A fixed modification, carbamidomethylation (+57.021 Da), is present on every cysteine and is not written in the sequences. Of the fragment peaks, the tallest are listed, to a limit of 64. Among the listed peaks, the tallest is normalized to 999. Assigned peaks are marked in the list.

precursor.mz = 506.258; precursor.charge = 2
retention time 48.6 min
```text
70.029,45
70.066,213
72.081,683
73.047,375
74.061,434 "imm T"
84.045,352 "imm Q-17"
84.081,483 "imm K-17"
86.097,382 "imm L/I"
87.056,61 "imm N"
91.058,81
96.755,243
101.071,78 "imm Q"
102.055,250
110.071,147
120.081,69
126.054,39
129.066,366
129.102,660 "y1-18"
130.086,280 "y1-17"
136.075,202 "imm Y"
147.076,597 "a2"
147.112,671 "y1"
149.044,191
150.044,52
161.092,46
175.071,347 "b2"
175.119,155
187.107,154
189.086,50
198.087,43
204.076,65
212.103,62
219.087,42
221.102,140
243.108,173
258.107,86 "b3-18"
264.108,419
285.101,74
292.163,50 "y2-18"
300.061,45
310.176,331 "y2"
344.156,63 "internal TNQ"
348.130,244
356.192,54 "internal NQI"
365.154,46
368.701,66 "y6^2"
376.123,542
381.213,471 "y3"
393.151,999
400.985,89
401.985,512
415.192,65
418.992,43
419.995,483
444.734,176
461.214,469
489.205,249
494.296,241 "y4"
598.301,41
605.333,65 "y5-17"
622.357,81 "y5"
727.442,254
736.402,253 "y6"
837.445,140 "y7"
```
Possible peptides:
1. SSTNQIAYK, high, 99%
Explained intensity: 43%
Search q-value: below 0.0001

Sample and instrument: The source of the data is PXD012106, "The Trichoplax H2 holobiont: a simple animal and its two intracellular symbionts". The material is from Trichoplax sp. H2. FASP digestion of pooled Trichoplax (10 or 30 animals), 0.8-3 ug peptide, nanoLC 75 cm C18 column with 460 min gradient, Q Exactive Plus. Recorded for this sample: material: whole animals. Enzyme: trypsin. Peptides were fragmented with HCD.